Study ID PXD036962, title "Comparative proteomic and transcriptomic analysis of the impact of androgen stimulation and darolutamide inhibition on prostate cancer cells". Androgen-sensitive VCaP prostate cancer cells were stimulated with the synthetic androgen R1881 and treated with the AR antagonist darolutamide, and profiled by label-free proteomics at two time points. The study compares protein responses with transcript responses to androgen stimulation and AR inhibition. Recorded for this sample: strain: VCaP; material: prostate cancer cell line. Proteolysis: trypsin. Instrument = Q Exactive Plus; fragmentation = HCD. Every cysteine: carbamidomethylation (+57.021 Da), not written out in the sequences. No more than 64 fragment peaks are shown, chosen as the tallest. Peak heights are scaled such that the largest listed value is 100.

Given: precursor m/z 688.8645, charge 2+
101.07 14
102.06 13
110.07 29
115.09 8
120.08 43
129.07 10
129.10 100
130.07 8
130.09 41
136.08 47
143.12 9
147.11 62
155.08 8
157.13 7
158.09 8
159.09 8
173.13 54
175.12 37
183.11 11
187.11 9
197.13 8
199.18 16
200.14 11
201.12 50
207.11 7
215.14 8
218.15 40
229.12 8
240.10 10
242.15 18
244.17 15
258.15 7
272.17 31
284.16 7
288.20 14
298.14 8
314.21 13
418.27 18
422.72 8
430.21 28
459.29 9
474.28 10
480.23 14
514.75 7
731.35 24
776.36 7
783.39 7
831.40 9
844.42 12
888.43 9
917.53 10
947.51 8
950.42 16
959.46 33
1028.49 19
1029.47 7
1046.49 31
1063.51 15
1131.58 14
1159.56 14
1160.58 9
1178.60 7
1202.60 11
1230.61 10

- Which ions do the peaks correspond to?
  y1 +K at 147.11, y2 +A at 218.15, y4 +SL at 418.27, y9 at 947.51, b4 at 430.21, b7 +GPF at 731.35, b8 +L at 844.42, b8++ at 422.72, b9 +D at 959.46, b9++ at 480.23, b10 +S at 1046.49, b12 +LA at 1230.61, y1-H2O at 129.10, y1-NH3 at 130.09, y2-H2O at 200.14, y2-NH3 at 201.12, y3-NH3 at 314.21, b10-H2O at 1028.49, b10-H2O++ at 514.75, internal GP at 155.08, internal LD at 229.12, immonium F at 120.08

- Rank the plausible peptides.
  TRGDGPFLDSLAK
Confidence in the match: 99%
Not ruled out: none close